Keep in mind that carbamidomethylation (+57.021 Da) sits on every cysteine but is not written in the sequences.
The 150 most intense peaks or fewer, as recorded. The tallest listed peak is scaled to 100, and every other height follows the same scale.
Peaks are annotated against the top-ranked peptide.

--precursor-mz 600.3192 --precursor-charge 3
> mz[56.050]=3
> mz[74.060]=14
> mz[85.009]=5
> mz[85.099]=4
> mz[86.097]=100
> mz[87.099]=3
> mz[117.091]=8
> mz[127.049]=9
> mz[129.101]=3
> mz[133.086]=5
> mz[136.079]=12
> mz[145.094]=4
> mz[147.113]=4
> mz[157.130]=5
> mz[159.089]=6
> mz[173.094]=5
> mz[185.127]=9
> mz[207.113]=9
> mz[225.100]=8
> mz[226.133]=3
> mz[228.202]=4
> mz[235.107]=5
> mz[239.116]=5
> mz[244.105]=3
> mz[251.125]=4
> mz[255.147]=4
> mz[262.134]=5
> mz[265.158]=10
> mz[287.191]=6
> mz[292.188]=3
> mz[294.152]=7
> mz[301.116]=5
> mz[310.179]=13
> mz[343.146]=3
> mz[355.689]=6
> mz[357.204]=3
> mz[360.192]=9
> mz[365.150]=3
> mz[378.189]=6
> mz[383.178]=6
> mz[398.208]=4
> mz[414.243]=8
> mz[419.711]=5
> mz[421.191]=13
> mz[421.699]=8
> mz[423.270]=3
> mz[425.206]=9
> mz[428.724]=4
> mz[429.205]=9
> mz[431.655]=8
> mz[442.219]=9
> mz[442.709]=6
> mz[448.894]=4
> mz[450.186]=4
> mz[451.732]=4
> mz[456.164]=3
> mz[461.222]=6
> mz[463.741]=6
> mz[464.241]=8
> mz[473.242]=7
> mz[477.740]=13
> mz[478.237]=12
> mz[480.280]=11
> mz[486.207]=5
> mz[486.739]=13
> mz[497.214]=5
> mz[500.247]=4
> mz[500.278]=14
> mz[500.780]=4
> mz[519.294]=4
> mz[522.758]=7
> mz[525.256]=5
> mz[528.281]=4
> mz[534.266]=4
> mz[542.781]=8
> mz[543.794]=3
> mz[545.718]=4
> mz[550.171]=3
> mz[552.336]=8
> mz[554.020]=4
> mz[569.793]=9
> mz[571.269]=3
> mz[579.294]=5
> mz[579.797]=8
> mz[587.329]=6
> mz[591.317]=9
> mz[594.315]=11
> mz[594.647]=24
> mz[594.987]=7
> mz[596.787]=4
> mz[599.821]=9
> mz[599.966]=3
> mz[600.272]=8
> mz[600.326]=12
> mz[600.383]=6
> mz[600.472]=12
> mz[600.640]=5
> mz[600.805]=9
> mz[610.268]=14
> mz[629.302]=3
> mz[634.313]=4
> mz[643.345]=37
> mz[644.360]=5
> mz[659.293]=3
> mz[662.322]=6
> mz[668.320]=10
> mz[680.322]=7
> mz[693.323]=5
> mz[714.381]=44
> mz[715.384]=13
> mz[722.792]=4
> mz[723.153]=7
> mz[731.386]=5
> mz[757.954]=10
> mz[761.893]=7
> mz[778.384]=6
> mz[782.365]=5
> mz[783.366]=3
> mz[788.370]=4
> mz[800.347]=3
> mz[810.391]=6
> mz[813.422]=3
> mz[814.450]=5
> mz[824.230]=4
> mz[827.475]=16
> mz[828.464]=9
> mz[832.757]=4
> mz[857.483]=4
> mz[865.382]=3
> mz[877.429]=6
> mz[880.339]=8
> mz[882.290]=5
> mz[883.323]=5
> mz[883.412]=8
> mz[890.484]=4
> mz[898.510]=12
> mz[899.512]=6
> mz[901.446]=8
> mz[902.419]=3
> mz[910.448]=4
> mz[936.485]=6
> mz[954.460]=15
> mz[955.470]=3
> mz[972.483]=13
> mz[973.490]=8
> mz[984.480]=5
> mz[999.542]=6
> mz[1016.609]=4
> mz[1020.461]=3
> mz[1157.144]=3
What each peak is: 147.113 = y(1)+, 74.060 = y(1)++, 310.179 = y(2)+, 480.280 = y(4)+, 643.345 = y(5)+, 714.381 = y(6)+, 827.475 = y(7)+, 414.243 = y(7)++, 898.510 = y(8)+, 999.542 = y(9)+, 500.278 = y(9)++, 901.446 = b(8)+, 972.483 = b(9)+, 486.739 = b(9)++, 129.101 = y(1)-H2O+, 442.219 = b(8)-H2O++, 954.460 = b(9)-H2O+, 477.740 = b(9)-H2O++, 569.793 = b(11)-H2O++, 594.315 = p-H2O+++, 594.647 = p-NH3+++, 173.094 = int. TA, 185.127 = int. AL, 207.113 = int. AY-CO, 235.107 = int. AY, 86.097 = immonium L/I, 87.099 = immonium L/I isotope, 478.237 = b(9)-H2O++ isotope, 500.780 = y(9)++ isotope, 715.384 = y(6)+ isotope, 899.512 = y(8)+ isotope, 955.470 = b(9)-H2O+ isotope, 973.490 = b(9)+ isotope
Call: LFHETTATALAYGIYK, 99%
Modifications: none; Calculated mass: 1797.9301 Da; Precursor mass error: +3.1 ppm; Protein match: Heat shock 70 kDa protein 15 (L484_026175, W9R6E1); Order taken from the database: L1-A7, G13-I14

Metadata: The sample originates from Morus alba. Proteins were digested with trypsin. Spectra from 6550 iFunnel Q-TOF LC/MS, fragmentation method CID.